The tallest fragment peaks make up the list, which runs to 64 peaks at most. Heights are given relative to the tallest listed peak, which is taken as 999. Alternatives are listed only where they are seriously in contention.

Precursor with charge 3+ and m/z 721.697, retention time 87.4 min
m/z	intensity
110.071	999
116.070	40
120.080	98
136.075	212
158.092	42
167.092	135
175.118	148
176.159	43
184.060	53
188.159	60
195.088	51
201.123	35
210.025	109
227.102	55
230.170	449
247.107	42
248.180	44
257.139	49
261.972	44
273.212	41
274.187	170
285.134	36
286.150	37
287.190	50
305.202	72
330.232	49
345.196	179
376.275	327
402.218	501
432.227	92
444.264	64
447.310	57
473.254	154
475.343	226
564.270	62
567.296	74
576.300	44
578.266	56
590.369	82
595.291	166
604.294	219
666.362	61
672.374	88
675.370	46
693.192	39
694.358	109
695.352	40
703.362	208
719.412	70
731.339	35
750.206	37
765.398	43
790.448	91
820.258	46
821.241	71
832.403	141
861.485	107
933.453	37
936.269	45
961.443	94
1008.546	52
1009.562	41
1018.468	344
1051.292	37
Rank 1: [TMT6plex]-GN[Deamidated]AMVEEGHFAAEDVK[TMT6plex]
Reliability: 99%
Other possibilities: nothing close
Monoisotopic mass: 2162.0720 Da | Backbone bonds with an ion: 15 of 15 | Organism: Homo sapiens | Precursor neutral mass: 2162.069 Da | Order taken from the database: none
Peak annotations: 110.07 -> imm H; 120.08 -> imm F; 167.09 -> GH-CO internal; 195.09 -> GH internal; 230.17 -> whole tag; 257.14 -> HF-CO internal; 285.13 -> HF internal; 287.19 -> b1; 376.28 -> y1; 402.22 -> b2; 473.25 -> b3; 475.34 -> y2; 576.30 -> a4; 578.27 -> b9++; 590.37 -> y3; 604.29 -> b4; 675.37 -> a5; 703.36 -> b5; 719.41 -> y4; 790.45 -> y5; 832.40 -> b6; 861.49 -> y6; 933.45 -> a7; 961.44 -> b7; 1008.55 -> y7; 1018.47 -> b8

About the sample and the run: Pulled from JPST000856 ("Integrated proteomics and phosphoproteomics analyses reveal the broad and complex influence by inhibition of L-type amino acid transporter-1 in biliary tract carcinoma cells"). The sample derives from Homo sapiens. Sample conditions: strain: KKU-100; material: biliary tract cancer cells; extract: whole proteome. Protein digestion was performed with trypsin. These spectra were measured on Q Exactive.